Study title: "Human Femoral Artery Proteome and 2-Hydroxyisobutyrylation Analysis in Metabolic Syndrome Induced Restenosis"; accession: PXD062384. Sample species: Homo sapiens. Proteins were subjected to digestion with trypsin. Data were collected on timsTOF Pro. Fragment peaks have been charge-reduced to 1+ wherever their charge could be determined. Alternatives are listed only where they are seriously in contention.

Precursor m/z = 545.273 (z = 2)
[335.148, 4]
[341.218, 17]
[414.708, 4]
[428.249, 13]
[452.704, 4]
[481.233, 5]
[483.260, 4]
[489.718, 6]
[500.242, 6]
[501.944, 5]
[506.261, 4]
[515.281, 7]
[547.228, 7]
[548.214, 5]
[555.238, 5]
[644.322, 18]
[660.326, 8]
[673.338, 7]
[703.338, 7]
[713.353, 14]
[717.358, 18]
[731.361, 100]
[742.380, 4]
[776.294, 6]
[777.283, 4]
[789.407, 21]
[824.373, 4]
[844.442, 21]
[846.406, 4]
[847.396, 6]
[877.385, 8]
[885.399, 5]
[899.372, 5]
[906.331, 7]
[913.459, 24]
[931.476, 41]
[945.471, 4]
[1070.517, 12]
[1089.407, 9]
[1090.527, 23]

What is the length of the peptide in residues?
It has 11 residues.

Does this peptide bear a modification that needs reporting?
Nope.

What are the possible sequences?
ASSLSESSPPK - secure, 99%

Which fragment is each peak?
y3+ (341.218); y4+ (428.249); y5+ (515.281); y6+ (644.322); y7+ (731.361); y8+ (844.442); y9+ (931.476); y7-H2O+ (713.353); y9-H2O+ (913.459)

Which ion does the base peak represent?
m/z 731.361 is due to y7+, that is, the last 7 residues (SESSPPK), charge 1+.

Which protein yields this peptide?
LIM domain and actin-binding protein 1 (LIMA1, Q9UHB6), residues 367 to 377.

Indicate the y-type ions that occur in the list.
y3, y4, y5, y6, y7, y8 and y9.